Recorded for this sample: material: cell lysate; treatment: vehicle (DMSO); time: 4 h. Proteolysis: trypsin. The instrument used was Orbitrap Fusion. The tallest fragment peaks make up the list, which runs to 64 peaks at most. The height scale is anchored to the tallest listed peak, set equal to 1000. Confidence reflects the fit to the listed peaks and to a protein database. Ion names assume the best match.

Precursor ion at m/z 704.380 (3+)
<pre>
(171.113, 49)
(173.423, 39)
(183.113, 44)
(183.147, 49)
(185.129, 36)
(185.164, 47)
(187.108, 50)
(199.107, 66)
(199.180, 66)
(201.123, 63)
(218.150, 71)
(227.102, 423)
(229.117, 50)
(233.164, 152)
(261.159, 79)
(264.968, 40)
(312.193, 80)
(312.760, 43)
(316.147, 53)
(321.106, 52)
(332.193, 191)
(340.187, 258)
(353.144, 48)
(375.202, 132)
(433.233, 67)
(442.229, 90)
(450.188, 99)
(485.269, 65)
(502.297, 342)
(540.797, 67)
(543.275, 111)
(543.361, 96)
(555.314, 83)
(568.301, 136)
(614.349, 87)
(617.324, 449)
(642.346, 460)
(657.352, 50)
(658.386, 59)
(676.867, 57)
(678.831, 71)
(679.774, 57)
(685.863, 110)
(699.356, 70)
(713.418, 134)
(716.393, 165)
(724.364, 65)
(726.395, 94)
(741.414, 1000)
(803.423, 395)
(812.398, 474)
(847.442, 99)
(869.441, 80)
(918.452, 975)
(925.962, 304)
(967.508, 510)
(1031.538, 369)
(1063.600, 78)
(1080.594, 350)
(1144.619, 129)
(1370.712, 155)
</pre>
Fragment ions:
y2 218.150
y3 332.193
y5 502.297
y6 617.324
y7 716.393
y8 803.423
y9 918.452
y10 1031.538
y11 1144.619
y13 1370.712
y13(2+) 685.863
b4 543.275
b5 642.346
b6 741.414
b8 967.508
b9 1080.594
b9(2+) 540.797
y2-17 201.123
y5-17 485.269
y14-18(2+) 726.395
b3-18(2+) 199.107
a5 614.349
a6 713.418
int(GL) 171.113
int(SV) 187.108
int(PE) 227.102
int(ID) 229.117
int(IDS) 316.147
int(PEI) 340.187
int(DQVV) 442.229
int(PEIID) 568.301
Possible peptides:
- K[+58.0055]IDQVVPEIIDSVDGLNAK [75%]
Precursor neutral mass: 2110.118 Da